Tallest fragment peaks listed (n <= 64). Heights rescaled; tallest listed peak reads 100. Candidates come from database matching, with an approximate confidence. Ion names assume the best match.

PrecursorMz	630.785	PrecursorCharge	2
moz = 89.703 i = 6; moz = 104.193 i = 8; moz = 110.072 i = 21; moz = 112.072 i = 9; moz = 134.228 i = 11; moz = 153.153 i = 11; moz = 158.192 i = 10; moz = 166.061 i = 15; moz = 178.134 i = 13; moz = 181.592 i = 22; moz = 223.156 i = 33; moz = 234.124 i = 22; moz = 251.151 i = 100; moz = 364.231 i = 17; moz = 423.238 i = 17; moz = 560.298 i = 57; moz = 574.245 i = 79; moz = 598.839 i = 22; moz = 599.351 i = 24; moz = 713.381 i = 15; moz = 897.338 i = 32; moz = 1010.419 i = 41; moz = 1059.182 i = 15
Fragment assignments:
  423.238 y3 +FTR
  560.298 y4 +H
  897.338 y6 +C(cys)D
  1010.419 y7 +I
  574.245 y8++ +H
  251.151 b2 +LH
  364.231 b3 +I
  223.156 a2
  110.072 imm. H
Assignment: LHIC(cys)DHFTR
ID confidence: 0.90
Runners-up: none close
Molecular formula: C53H81N17O15S2; Theoretical neutral mass: 1259.5539 Da; Share of listed intensity explained: 66%; Cleavages seen: 5 of 8; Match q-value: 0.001; Source protein: Zinc finger CCCH-type antiviral protein 1 (ZC3HAV1, Q7Z2W4); Protein positions: 171-179; Order not fixed by the main ion series: C4-D5, F7-R9

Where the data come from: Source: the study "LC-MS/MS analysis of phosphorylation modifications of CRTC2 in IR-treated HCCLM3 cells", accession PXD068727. Taxon: Homo sapiens. Cleavage enzyme: trypsin. Instrument used: Orbitrap Eclipse. Fragmentation used: HCD.